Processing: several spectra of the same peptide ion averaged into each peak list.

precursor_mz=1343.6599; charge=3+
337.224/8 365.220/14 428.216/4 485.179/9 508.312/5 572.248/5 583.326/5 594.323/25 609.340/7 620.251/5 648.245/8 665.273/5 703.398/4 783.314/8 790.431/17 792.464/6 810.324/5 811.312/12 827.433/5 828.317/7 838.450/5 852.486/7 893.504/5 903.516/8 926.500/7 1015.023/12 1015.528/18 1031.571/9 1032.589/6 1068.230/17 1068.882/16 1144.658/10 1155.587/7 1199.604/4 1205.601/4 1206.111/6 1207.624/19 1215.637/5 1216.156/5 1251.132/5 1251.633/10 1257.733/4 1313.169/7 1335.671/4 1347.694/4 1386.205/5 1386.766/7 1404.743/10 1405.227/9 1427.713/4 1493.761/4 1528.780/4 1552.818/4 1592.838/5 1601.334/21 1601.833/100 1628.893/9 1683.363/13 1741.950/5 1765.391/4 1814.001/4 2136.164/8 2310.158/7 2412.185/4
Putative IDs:
* AQLN(+0.98)NM(+15.99)RDEPRSVSPGMSNDALNQEILQISSQLLDK (favoured)
* AQLNN(+0.98)M(+15.99)RDEPRSVSPGMSNDALNQEILQISSQLLDK (outside chance)
* AQLN(+0.98)NMRDEPRSVSPGM(+15.99)SNDALNQEILQISSQLLDK (outside chance)
The fragments leave the site open.
Fragment matches for the leading candidate: y(22)++ = 1207.624 | y(7)+ = 790.431 | y(10)+ = 1144.658 | y(23)++ isotope = 1251.633 | y(14)+ = 1628.893 | y(9)+ = 1031.571 | y(8)+ = 903.516 | y(12)+ = 1386.766 | y(9)+ isotope = 1032.589 | y(23)++ = 1251.132 | y(15)+ = 1741.950 | y(11)+ = 1257.733 | y(6)+ = 703.398 | b(4)+ = 428.216 | y(25)-NH3++ = 1335.671

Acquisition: Sampled organism(s): Escherichia coli. Fragmentation was done with HCD.